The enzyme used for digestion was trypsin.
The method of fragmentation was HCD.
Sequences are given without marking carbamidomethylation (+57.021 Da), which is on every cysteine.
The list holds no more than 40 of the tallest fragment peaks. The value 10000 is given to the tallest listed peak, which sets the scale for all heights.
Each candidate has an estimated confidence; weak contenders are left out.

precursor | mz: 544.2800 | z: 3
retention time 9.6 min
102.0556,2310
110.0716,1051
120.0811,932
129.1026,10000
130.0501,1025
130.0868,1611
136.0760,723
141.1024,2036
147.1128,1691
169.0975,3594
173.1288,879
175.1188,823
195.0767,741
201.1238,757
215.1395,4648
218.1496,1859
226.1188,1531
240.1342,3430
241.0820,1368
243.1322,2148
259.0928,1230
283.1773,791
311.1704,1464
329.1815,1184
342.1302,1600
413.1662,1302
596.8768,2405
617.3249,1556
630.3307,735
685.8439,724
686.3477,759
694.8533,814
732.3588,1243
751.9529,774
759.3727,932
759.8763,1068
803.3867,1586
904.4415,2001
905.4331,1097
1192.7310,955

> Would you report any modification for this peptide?
Yes, it is modified: deamidation on N9.

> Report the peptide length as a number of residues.
15 residues.

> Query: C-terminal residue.
It is lysine (K).

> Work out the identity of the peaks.
102.0556 = immonium E, 129.1026 = y1-H2O, 130.0868 = y1-NH3, 147.1128 = y1, 201.1238 = y2-NH3, 215.1395 = a2, 218.1496 = y2, 243.1322 = b2, 329.1815 = y3-H2O, 617.3249 = y6, 630.3307 = y12^2, 685.8439 = y13-H2O^2, 686.3477 = y13-NH3^2, 694.8533 = y13^2, 732.3588 = y7, 759.3727 = y14^2, 759.8763 = y14^2 isotope, 803.3867 = y8, 904.4415 = y9

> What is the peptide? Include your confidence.
IEELNKTAN(deam)GNVEAK [confident]

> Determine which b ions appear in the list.
b2.